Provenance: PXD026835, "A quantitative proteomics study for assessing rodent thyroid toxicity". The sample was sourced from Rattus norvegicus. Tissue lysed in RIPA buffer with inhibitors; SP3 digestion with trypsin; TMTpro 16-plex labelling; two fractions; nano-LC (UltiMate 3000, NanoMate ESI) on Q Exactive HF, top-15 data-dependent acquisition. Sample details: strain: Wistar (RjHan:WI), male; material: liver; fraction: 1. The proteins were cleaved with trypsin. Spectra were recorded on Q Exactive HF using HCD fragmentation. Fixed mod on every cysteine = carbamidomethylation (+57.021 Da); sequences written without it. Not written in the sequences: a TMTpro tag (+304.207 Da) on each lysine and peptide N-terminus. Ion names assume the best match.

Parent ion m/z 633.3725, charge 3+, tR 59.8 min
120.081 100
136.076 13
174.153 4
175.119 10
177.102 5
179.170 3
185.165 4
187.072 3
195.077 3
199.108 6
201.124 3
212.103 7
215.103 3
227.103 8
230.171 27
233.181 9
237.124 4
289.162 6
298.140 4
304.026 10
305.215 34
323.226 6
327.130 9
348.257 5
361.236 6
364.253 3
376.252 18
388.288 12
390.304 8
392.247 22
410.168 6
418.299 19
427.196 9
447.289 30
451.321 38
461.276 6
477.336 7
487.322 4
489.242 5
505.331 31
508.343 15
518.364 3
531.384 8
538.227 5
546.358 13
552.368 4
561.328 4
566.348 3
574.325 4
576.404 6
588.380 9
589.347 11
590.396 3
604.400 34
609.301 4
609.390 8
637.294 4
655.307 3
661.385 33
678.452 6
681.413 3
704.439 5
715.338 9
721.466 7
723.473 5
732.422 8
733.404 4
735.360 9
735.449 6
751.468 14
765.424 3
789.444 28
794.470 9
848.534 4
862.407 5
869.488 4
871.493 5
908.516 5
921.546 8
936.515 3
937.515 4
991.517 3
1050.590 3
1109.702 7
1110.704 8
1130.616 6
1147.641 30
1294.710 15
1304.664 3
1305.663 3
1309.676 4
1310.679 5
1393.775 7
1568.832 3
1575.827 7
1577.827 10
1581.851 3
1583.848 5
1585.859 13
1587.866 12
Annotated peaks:
451.321  y1
721.466  y3
361.236  y3^2
921.546  y5
461.276  y5^2
1050.590  y6
1147.641  y7
574.325  y7^2
1294.710  y8
1393.775  y9
392.247  b1
505.331  b2
604.400  b3
751.468  b4
590.396  y2-NH3
704.439  y3-NH3
1130.616  y7-NH3
487.322  b2-H2O
364.253  a1
477.336  a2
576.404  a3
723.473  a4
298.140  int. PEA
120.081  immonium F
305.215  cleaved tag
Top hit: SLVFPEAENRK - very strong, 99%
Mods: only the fixed ones | Elemental formula: C73[13C]14H142N18[15N]4O24 | Calculated mass: 1897.0918 Da | Share of listed intensity explained: 41% | Organism: Rattus norvegicus | Measured neutral mass: 1897.096 Da